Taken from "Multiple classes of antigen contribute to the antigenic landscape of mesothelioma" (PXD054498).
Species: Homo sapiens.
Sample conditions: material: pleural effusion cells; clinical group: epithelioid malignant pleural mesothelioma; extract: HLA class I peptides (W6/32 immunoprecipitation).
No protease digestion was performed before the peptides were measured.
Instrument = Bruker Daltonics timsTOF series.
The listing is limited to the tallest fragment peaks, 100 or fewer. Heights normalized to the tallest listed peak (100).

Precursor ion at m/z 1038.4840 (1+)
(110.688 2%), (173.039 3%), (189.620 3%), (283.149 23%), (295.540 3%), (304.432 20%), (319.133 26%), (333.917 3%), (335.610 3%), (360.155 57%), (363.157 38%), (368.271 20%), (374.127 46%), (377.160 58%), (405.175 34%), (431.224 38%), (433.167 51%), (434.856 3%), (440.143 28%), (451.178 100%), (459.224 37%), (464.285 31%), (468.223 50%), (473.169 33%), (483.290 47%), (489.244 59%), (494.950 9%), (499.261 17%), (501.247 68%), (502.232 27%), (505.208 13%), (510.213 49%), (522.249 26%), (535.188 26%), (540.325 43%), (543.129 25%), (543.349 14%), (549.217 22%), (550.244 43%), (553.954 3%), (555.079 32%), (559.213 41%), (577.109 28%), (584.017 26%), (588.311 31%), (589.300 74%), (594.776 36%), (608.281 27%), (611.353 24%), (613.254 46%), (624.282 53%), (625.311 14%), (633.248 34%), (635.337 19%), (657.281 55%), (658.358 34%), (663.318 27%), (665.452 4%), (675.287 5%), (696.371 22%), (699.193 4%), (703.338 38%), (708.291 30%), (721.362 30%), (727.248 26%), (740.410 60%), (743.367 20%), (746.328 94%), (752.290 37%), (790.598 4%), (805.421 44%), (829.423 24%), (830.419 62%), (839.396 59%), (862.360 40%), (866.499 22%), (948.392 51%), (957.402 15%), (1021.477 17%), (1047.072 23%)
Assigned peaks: 319.133 y_2, 489.244 y_4, 588.311 y_5, 703.338 y_6, 451.178 b_4, 550.244 b_5, 663.318 b_6, 433.167 b_4-18, 839.396 b_8-18, 522.249 a_5, 635.337 a_6, 1021.477 precursor-17
Putative peptide: SFTDVIGHY
Estimated probability: 98%
Modified residues: none
Chemical formula: C48H67N11O15
Monoisotopic mass: 1037.4818 Da
Matched intensity: 20%
Backbone bonds with an ion: 5 of 8
Taxon: Homo sapiens
Measured neutral mass: 1037.477 Da